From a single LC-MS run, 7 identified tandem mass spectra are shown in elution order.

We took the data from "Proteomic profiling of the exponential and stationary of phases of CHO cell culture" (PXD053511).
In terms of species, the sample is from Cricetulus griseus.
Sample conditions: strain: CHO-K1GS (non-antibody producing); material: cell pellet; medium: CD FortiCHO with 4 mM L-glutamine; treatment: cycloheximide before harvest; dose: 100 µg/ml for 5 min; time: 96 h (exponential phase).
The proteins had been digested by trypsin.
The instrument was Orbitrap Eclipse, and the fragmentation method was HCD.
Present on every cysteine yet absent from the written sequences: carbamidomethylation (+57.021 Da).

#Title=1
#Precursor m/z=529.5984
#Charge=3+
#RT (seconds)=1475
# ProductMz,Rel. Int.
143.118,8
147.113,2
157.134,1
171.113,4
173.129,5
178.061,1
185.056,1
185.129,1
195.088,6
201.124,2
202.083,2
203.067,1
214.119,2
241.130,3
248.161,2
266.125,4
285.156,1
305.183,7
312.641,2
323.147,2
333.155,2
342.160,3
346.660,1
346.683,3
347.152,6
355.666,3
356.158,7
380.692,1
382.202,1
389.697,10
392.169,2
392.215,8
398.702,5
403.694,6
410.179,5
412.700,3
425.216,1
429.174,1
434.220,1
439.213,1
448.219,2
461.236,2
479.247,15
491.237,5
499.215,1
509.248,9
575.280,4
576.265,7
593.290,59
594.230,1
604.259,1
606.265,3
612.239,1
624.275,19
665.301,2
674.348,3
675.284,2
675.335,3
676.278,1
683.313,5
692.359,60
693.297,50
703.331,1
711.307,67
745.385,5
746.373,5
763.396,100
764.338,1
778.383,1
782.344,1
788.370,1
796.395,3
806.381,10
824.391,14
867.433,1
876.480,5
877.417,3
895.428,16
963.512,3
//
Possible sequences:
#1 GHAGSVDSIAVNSSGTK	0.99
Assignments: [(147.113, "y1"), (248.161, "y2"), (305.183, "y3"), (392.215, "y4"), (479.247, "y5"), (593.290, "y6"), (692.359, "y7"), (346.683, "y7^2"), (763.396, "y8"), (382.202, "y8^2"), (876.480, "y9"), (963.512, "y10"), (195.088, "b2"), (266.125, "b3"), (323.147, "b4"), (410.179, "b5"), (509.248, "b6"), (624.275, "b7"), (312.641, "b7^2"), (711.307, "b8"), (356.158, "b8^2"), (824.391, "b9"), (412.700, "b9^2"), (895.428, "b10"), (448.219, "b10^2"), (461.236, "y5-H2O"), (575.280, "y6-H2O"), (576.265, "y6-NH3"), (674.348, "y7-H2O"), (675.335, "y7-NH3"), (745.385, "y8-H2O"), (746.373, "y8-NH3"), (392.169, "b5-H2O"), (491.237, "b6-H2O"), (606.265, "b7-H2O"), (693.297, "b8-H2O"), (347.152, "b8-H2O^2"), (806.381, "b9-H2O"), (403.694, "b9-H2O^2"), (877.417, "b10-H2O"), (439.213, "b10-H2O^2"), (683.313, "a8"), (796.395, "a9"), (867.433, "a10"), (143.118, "int AV-CO"), (157.134, "int IA-CO"), (171.113, "int AV"), (173.129, "int SI-CO"), (185.056, "int DS-H2O"), (185.129, "int IA"), (201.124, "int SI"), (202.083, "int NS"), (203.067, "int DS"), (214.119, "int VN"), (285.156, "int AVN")]

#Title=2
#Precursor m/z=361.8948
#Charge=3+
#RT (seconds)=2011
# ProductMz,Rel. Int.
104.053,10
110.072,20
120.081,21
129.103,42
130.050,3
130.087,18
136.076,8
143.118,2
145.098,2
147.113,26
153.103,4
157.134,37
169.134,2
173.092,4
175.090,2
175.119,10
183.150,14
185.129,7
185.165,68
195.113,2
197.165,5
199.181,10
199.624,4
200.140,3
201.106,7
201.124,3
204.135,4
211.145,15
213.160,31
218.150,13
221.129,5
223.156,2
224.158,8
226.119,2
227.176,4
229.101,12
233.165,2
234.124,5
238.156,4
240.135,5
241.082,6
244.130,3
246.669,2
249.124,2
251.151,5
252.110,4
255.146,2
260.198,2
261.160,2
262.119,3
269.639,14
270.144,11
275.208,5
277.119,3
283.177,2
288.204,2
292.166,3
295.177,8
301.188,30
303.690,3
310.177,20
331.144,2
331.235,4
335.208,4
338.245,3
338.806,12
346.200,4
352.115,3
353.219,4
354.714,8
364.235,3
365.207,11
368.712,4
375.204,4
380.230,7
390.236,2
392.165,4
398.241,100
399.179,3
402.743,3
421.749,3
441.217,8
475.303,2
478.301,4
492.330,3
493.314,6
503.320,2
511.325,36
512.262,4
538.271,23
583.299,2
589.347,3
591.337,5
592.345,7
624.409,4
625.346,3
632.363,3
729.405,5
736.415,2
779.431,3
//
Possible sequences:
#1 KLLHNFLAK	0.99
Assignments: [(147.113, "y1"), (218.150, "y2"), (331.235, "y3"), (478.301, "y4"), (592.345, "y5"), (729.405, "y6"), (365.207, "y6^2"), (421.749, "y7^2"), (492.330, "b4"), (246.669, "b4^2"), (303.690, "b5^2"), (129.103, "y1-H2O"), (130.087, "y1-NH3"), (200.140, "y2-H2O"), (201.124, "y2-NH3"), (338.245, "b3-NH3"), (169.134, "b3-H2O^2"), (475.303, "b4-NH3"), (238.156, "b4-NH3^2"), (589.347, "b5-NH3"), (295.177, "b5-NH3^2"), (736.415, "b6-NH3"), (368.712, "b6-NH3^2"), (110.072, "Imm-H"), (120.081, "Imm-F")]

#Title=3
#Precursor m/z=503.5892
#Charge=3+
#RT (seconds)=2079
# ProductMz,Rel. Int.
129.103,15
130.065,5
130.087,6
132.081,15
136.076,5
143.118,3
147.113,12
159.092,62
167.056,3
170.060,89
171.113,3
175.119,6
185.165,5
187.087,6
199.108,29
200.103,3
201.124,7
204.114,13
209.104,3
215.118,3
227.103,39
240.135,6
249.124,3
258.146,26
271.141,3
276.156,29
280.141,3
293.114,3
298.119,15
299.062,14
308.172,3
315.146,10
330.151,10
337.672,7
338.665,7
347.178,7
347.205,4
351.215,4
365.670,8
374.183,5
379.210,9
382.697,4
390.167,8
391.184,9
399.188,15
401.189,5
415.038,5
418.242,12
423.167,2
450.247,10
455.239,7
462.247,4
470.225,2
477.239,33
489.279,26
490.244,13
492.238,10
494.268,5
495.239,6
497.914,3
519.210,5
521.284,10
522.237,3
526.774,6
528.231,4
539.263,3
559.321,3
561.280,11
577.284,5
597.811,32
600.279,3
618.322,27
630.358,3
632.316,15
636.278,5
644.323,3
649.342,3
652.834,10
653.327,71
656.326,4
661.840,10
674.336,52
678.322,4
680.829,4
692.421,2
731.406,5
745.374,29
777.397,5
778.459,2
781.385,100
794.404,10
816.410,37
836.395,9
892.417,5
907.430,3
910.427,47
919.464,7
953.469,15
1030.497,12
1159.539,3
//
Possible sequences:
#1 WQAAVHAAPSVDEK	0.99
Assignments: [(147.113, "y1"), (276.156, "y2"), (391.184, "y3"), (577.284, "y5"), (674.336, "y6"), (337.672, "y6^2"), (745.374, "y7"), (816.410, "y8"), (953.469, "y9"), (477.239, "y9^2"), (526.774, "y10^2"), (597.811, "y12^2"), (661.840, "y13^2"), (315.146, "b2"), (347.178, "b6^2"), (382.697, "b7^2"), (129.103, "y1-H2O"), (130.087, "y1-NH3"), (258.146, "y2-H2O"), (187.087, "y3-H2O^2"), (280.141, "y5-H2O^2"), (656.326, "y6-H2O"), (652.834, "y13-H2O^2"), (653.327, "y13-NH3^2"), (298.119, "b2-NH3"), (539.263, "b5-NH3"), (338.665, "b6-NH3^2"), (374.183, "b7-NH3^2"), (497.914, "precursor-NH3^3"), (143.118, "int AV-CO"), (171.113, "int AV"), (200.103, "int QA"), (209.104, "int HA"), (240.135, "int AAP"), (271.141, "int QAA"), (308.172, "int AVH"), (379.210, "int AAVH"), (399.188, "int PSVD"), (528.231, "int PSVDE"), (159.092, "Imm-W")]

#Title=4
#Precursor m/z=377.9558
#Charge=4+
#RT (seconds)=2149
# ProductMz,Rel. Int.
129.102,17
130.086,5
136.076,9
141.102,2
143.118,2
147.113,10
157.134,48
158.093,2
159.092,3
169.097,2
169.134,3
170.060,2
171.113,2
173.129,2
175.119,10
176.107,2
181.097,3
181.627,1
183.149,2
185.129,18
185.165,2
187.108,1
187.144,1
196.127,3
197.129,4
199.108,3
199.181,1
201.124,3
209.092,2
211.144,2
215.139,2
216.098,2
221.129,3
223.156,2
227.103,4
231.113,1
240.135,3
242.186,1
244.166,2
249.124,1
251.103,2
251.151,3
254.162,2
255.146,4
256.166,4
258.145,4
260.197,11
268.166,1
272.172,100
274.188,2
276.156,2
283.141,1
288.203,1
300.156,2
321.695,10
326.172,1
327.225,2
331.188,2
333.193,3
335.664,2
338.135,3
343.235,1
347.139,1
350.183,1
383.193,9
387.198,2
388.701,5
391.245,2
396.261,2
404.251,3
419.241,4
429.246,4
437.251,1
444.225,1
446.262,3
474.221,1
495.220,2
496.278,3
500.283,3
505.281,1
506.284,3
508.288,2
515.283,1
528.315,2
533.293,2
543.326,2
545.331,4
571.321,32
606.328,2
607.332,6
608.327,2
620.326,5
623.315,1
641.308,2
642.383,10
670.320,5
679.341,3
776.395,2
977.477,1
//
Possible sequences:
#1 PALHIEDLSEKEK	0.90
Assignments: [(147.113, "y1"), (276.156, "y2"), (404.251, "y3"), (533.293, "y4"), (620.326, "y5"), (977.477, "y8"), (169.097, "b2"), (419.241, "b4"), (331.188, "b6^2"), (776.395, "b7"), (388.701, "b7^2"), (129.102, "y1-H2O"), (130.086, "y1-NH3"), (258.145, "y2-H2O"), (515.283, "y4-H2O"), (608.327, "b11-H2O^2"), (141.102, "a2"), (391.245, "a4")]

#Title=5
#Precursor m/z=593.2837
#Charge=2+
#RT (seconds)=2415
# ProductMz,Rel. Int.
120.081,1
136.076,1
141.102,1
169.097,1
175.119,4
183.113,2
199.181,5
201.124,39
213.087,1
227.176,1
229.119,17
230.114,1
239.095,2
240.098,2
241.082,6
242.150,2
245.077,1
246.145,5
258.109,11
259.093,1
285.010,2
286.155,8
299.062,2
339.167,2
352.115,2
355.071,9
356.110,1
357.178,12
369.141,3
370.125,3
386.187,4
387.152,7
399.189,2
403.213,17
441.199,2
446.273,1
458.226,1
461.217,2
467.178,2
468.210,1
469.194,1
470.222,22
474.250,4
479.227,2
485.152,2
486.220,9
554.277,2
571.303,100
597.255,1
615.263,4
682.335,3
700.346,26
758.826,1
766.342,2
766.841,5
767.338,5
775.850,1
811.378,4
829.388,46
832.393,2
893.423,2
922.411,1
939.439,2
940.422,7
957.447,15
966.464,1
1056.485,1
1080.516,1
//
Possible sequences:
#1 DLQEEPAPMR	0.99
Assignments: [(175.119, "y1"), (403.213, "y3"), (474.250, "y4"), (571.303, "y5"), (286.155, "y5^2"), (700.346, "y6"), (829.388, "y7"), (957.447, "y8"), (479.227, "y8^2"), (229.119, "b2"), (357.178, "b3"), (486.220, "b4"), (615.263, "b5"), (386.187, "y3-NH3"), (554.277, "y5-NH3"), (682.335, "y6-H2O"), (811.378, "y7-H2O"), (939.439, "y8-H2O"), (940.422, "y8-NH3"), (470.222, "y8-H2O^2"), (339.167, "b3-H2O"), (468.210, "b4-H2O"), (469.194, "b4-NH3"), (597.255, "b5-H2O"), (201.124, "a2"), (458.226, "a4"), (141.102, "int PA-CO"), (169.097, "int PA"), (230.114, "int QE-CO"), (240.098, "int QE-H2O"), (241.082, "int EE-H2O"), (242.150, "int LQ"), (258.109, "int QE"), (259.093, "int EE"), (369.141, "int QEE-H2O"), (387.152, "int QEE")]

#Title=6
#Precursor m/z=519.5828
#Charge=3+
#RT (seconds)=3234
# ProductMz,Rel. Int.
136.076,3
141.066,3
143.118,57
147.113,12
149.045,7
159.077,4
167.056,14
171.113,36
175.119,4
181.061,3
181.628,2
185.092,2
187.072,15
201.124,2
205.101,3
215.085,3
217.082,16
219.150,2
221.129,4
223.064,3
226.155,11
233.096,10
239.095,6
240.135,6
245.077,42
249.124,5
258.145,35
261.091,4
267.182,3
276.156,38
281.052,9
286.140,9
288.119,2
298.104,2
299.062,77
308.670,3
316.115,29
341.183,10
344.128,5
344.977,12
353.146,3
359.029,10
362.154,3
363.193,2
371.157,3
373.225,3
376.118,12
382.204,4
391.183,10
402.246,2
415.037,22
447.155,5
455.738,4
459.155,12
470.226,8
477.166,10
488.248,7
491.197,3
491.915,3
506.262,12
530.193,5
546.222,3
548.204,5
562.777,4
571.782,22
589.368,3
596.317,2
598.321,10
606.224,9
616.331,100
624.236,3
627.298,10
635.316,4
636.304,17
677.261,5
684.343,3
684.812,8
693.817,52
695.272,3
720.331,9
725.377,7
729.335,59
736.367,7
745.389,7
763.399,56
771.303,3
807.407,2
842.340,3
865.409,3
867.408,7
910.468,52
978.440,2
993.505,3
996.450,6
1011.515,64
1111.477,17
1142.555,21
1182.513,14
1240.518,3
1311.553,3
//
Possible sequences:
#1 VADEMTFFPKDEK	0.99
Assignments: [(147.113, "y1"), (276.156, "y2"), (391.183, "y3"), (616.331, "y5"), (308.670, "y5^2"), (763.399, "y6"), (382.204, "y6^2"), (910.468, "y7"), (455.738, "y7^2"), (1011.515, "y8"), (506.262, "y8^2"), (1142.555, "y9"), (571.782, "y9^2"), (636.304, "y10^2"), (693.817, "y11^2"), (729.335, "y12^2"), (171.113, "b2"), (286.140, "b3"), (546.222, "b5"), (598.321, "y5-H2O"), (745.389, "y6-H2O"), (993.505, "y8-H2O"), (562.777, "y9-H2O^2"), (627.298, "y10-H2O^2"), (684.812, "y11-H2O^2"), (720.331, "y12-H2O^2"), (143.118, "a2"), (258.145, "a3"), (159.077, "int AD-CO"), (187.072, "int AD"), (205.101, "int MT-CO"), (215.085, "int MT-H2O"), (217.082, "int DE-CO"), (221.129, "int TF-CO"), (226.155, "int PK"), (233.096, "int MT"), (245.077, "int DE"), (249.124, "int TF"), (261.091, "int EM"), (298.104, "int ADE-H2O"), (316.115, "int ADE"), (341.183, "int PKD"), (373.225, "int FPK"), (376.118, "int DEM"), (447.155, "int ADEM"), (470.226, "int PKDE"), (477.166, "int DEMT"), (488.248, "int FPKD")]

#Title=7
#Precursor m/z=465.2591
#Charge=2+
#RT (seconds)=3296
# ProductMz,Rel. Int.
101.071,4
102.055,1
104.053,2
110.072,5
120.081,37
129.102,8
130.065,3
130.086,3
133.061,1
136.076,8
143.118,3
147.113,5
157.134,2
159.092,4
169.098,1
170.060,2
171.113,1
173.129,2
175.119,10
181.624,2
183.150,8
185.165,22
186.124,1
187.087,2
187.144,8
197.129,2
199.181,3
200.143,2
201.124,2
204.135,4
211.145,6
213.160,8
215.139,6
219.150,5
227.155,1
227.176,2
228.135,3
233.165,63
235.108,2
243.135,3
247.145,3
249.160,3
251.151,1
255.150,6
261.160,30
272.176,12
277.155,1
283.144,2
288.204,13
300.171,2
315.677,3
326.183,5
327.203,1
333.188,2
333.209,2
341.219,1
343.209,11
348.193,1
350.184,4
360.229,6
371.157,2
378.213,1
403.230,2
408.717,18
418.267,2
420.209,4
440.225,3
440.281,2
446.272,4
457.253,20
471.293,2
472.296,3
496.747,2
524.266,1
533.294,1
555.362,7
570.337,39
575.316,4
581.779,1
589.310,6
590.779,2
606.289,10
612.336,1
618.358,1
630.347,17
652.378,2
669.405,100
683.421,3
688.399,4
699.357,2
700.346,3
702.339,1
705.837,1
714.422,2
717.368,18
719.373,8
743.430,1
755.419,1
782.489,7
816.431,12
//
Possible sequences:
#1 LPLWSEGK	0.90
Assignments: [(147.113, "y1"), (204.135, "y2"), (420.209, "y4"), (606.289, "y5"), (719.373, "y6"), (816.431, "y7"), (408.717, "y7^2"), (211.145, "b2"), (129.102, "y1-H2O"), (130.086, "y1-NH3"), (186.124, "y2-H2O"), (183.150, "a2"), (102.055, "Imm-E"), (159.092, "Imm-W")]
Further peaks fit a co-eluting peptide: FIVLNPAR, 2+, precursor 465.28. Ions: y1 175.119, b2 261.160, y3 343.209, b3 360.229, y4 457.253, y5 570.337, y6 669.405, y7 782.489